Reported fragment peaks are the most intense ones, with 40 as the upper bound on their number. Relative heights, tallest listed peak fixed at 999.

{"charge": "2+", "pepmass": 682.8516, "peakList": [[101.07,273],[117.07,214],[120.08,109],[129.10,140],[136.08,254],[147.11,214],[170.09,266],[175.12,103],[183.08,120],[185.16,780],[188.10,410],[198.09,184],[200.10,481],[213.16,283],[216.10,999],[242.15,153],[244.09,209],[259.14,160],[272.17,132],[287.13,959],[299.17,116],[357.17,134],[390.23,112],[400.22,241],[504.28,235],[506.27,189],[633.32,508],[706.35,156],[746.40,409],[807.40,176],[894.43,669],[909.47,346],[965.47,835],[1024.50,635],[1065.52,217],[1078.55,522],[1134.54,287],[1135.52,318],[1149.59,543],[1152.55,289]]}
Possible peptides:
1) VLQDYIENSGVK	good
PTMs: none; Chemical formula: C60H97N15O21; Calculated monoisotopic mass: 1363.6983 Da; Precursor mass error: -7.1 ppm; Cleavages seen: 8 of 11; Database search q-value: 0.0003; Residues whose order the peaks leave open: V1-L2, S9-V11
Annotation: 101.07 immonium Q, 129.10 y(1)-18, 136.08 immonium Y, 147.11 y(1), 185.16 a(2), 213.16 b(2), 357.17 internal LQD, 390.23 y(4), 504.28 y(5), 633.32 y(6), 746.40 y(7), 909.47 y(8), 1024.50 y(9), 1134.54 y(10)-18, 1135.52 y(10)-17, 1152.55 y(10)

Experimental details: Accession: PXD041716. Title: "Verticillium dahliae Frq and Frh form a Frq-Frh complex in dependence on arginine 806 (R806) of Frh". The sample was taken from Verticillium dahliae JR2. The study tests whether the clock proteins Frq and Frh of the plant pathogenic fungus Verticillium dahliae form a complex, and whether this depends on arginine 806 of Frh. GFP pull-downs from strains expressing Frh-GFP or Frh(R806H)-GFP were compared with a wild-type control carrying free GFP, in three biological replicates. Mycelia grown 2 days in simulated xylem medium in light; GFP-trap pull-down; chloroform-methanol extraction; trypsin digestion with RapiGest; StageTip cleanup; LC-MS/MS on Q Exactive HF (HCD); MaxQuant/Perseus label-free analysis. Conditions of this sample: strain: JR2; material: mycelium; medium: simulated xylem medium; time: 2 days; extract: GFP pull-down eluate. Protein digestion was performed with trypsin. Instrument of acquisition: Q Exactive HF. Note that fragments of known charge are reported as if singly charged.